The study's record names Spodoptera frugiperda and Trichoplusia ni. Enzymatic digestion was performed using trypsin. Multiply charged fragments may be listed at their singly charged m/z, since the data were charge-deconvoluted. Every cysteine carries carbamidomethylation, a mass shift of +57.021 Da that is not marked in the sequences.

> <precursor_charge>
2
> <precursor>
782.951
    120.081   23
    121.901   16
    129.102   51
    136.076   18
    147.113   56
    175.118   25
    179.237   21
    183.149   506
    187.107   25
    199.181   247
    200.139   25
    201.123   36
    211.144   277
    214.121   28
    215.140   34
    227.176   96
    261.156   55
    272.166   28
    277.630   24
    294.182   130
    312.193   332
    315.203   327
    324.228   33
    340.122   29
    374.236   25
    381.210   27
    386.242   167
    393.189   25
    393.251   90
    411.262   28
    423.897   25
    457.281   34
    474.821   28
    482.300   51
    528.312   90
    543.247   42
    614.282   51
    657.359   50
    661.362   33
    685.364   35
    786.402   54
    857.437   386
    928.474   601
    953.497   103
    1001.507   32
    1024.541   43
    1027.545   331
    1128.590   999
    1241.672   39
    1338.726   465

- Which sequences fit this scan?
  IIPITVAAEEAAAPAK (99%)

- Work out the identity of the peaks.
  y1 = 147.11, y3 = 315.20, y4 = 386.24, y5 = 457.28, y6 = 528.31, y7 = 657.36, y8 = 786.40, y9 = 857.44, y10 = 928.47, y11 = 1027.55, y12 = 1128.59, y13 = 1241.67, y14 = 1338.73, b2 = 227.18, b3 = 324.23, y1-H2O = 129.10, y2-H2O = 200.14, y2-NH3 = 201.12, y14-NH3++ = 661.36, a2 = 199.18, internal-IP-CO = 183.15, internal-IP = 211.14, internal-AAA = 214.12, internal-IT = 215.14, internal-PIT-H2O = 294.18, internal-PIT = 312.19, internal-PITV = 411.26, internal-PITVA = 482.30